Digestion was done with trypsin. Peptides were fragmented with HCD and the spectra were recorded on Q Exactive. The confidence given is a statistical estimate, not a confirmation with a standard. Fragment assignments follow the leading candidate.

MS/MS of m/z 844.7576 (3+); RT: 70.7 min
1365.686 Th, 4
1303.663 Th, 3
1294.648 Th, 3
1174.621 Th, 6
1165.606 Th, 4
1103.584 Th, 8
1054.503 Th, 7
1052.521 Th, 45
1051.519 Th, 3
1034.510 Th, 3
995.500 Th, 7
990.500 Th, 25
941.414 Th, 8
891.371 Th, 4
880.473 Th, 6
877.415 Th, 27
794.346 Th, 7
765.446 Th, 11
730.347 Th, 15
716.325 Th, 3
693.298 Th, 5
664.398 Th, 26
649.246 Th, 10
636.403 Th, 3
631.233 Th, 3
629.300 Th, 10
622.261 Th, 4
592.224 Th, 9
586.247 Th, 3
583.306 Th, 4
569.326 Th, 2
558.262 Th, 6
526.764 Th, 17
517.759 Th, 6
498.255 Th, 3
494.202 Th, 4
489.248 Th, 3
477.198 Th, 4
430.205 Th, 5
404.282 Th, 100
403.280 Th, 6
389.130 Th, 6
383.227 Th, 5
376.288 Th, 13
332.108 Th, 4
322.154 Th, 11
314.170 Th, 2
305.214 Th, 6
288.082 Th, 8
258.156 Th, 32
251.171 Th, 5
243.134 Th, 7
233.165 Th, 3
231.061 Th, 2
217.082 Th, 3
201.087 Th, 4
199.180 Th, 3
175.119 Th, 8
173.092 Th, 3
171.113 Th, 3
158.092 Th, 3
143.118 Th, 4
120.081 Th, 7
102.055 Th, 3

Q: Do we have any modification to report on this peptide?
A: Yes. Modification list: a TMTpro tag on the N-terminus and oxidation on M19.

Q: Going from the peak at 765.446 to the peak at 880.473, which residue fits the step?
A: Subtraction gives 115.027, which matches the residue mass of aspartate (D) (115.027).

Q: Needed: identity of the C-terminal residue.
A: Arginine (R).

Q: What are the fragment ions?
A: 175.119 = y1 +R | 322.154 = y2 +M[+15.9949] | 494.202 = y4 +GD | 622.261 = y5 +Q | 693.298 = y6 +A | 794.346 = y7 +T | 941.414 = y8 +F | 1054.503 = y9 +I | 404.282 = b1 +[+304.2071]-V | 664.398 = b3 +PY | 765.446 = b4 +T | 880.473 = b5 +D | 995.500 = b6 +D | 1052.521 = b7 +G | 1165.606 = b8 +L | 1294.648 = b9 +E | 1365.686 = b10 +A | 158.092 = y1-NH3 | 258.156 = y2-CH4SO | 430.205 = y4-CH4SO | 558.262 = y5-CH4SO | 629.300 = y6-CH4SO | 730.347 = y7-CH4SO | 877.415 = y8-CH4SO | 990.500 = y9-CH4SO | 1103.584 = y10-CH4SO | 1174.621 = y11-CH4SO | 1303.663 = y12-CH4SO | 1034.510 = b7-H2O | 376.288 = a1 | 636.403 = a3 | 143.118 = int GL-CO | 171.113 = int GL | 173.092 = int TA | 201.087 = int EA | 217.082 = int TD | 231.061 = int DD | 243.134 = int LE | 288.082 = int DDG | 314.170 = int LEA | 332.108 = int TDD | 389.130 = int TDDG | 477.198 = int PYTD | 592.224 = int PYTDD | 649.246 = int PYTDDG | 102.055 = imm. E | 120.081 = imm. F | 305.214 = intact tag

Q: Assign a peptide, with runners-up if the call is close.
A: [+304.2071]-VPYTDDGLEAIIFTAQGDM[+15.9949]R (confident)

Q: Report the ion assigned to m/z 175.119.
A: The ion y1 accounts for m/z 175.119: the last residue (R), charge 1+.

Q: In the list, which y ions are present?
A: y1, y2, y4, y5, y6, y7, y8 and y9.

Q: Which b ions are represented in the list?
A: b1, b3, b4, b5, b6, b7, b8, b9 and b10.

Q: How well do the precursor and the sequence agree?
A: Using the theoretical m/z of 844.7586, one obtains an error of -1.1 ppm.